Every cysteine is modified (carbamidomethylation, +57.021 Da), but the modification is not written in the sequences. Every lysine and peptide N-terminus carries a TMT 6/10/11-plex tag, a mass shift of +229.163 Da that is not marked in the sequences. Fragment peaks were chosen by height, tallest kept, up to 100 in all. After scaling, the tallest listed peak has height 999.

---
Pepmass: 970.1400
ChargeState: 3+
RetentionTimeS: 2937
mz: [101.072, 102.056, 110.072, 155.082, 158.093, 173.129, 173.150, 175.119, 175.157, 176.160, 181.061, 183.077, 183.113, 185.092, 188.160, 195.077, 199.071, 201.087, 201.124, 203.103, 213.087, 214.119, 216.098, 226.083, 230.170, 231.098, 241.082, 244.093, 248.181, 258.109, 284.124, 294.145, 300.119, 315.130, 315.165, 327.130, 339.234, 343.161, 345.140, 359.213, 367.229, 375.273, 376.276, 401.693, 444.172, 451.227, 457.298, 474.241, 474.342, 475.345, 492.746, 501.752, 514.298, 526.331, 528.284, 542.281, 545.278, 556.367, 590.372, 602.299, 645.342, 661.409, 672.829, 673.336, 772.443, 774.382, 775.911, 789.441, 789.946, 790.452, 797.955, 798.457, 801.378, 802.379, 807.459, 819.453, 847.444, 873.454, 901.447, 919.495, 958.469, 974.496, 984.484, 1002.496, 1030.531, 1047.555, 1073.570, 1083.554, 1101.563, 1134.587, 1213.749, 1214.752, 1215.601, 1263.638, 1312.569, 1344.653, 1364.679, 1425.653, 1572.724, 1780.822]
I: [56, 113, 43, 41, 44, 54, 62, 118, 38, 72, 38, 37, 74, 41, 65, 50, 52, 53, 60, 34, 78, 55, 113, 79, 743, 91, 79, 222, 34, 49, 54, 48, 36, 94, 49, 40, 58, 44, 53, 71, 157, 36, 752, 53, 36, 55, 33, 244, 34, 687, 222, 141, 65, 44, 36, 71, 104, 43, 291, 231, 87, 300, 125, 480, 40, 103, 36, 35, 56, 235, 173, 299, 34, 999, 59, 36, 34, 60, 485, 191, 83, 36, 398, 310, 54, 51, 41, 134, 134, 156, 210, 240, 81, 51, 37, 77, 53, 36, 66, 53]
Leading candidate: EDAGAEVTVNEAETESQEEADVK (confidence 99%)
Modified residues: only the fixed ones
Molecular formula: C114[13C]8H196N28[15N]2O51
Monoisotopic mass: 2907.3875 Da
Explained intensity: 72%
Bond coverage: 21 of 22
From protein: Smoothelin-like protein 1 (Smtnl1, Q99LM3)
Position in protein: 166-188
Neutral mass: 2907.398 Da
Residues whose order the peaks leave open: A12-E13
Ions assigned:
101.072  immonium Q
102.056  immonium E
173.129  internal-VT-CO
183.077  internal-AE-H2O
183.113  internal-VT-H2O
201.087  internal-AE
201.124  internal-VT
203.103  internal-ET-CO
213.087  internal-ET-H2O
214.119  internal-VN
216.098  internal-SQ
226.083  internal-NE-H2O
230.170  whole tag
231.098  internal-ET
244.093  internal-NE
258.109  internal-QE
315.130  internal-NEA
315.165  internal-TVN
327.130  internal-ESQ-H2O
343.161  internal-VNE
345.140  internal-ESQ
359.213  b1
376.276  y1
444.172  internal-NEAE
474.241  b2
475.345  y2
545.278  b3
590.372  y3
602.299  b4
645.342  a5
661.409  y4
673.336  b5
772.443  y5-H2O
774.382  a6
790.452  y5
802.379  b6
873.454  a7
901.447  b7
919.495  y6
974.496  a8
984.484  b8-H2O
1002.496  b8
1030.531  y7-NH3
1047.555  y7
1073.570  a9
1083.554  b9-H2O
1101.563  b9
1134.587  y8
1215.601  b10
1263.638  y9
1344.653  b11
1364.679  y10

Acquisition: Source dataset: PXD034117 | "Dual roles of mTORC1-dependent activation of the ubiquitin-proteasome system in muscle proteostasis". The origin of the sample is Mus musculus. Proteolytic enzyme: trypsin. Instrument: Q Exactive HF.